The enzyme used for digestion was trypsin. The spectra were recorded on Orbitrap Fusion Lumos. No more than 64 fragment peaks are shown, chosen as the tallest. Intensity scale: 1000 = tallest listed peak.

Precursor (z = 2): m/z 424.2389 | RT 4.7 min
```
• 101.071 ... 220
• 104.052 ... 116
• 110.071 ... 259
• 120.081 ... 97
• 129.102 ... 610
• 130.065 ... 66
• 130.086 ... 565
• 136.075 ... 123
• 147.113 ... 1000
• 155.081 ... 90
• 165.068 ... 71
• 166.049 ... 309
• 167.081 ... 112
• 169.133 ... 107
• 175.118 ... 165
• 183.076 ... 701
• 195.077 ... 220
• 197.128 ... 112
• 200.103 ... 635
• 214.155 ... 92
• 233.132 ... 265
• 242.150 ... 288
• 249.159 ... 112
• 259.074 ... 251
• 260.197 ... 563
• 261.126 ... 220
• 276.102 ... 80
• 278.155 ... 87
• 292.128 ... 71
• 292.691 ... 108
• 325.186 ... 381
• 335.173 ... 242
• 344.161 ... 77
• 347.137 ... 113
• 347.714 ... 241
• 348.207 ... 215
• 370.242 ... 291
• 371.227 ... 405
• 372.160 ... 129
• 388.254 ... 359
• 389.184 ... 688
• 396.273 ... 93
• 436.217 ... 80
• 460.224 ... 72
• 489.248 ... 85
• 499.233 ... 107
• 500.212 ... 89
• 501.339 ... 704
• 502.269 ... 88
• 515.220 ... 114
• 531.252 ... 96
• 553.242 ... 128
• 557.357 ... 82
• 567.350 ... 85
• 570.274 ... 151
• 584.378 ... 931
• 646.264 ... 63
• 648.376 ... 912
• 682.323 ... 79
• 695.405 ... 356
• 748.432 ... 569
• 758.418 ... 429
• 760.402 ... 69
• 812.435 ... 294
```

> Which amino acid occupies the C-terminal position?
Lysine, written K.

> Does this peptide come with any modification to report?
Yes, it bears oxidation on M3.

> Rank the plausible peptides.
1. AQM(ox)IQIK - 0.99

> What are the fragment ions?
imm(Q) at 101.071, imm(M) at 104.052, y1-H2O at 129.102, y1-NH3 at 130.086, y1 at 147.113, b2-NH3 at 183.076, b2 at 200.103, y2 at 260.197, b3 at 347.137, y3-H2O at 370.242, y3-NH3 at 371.227, y3 at 388.254, internal QM(ox)I at 389.184, b4 at 460.224, y4 at 501.339, internal M(ox)IQI at 502.269, b5-H2O at 570.274, y5-CH4SO at 584.378, y5 at 648.376

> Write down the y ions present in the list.
y1, y2, y3, y4 and y5.

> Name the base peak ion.
The peak at m/z 147.113 is y1: the last residue (K), charge 1+.

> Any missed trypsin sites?
Count: 0.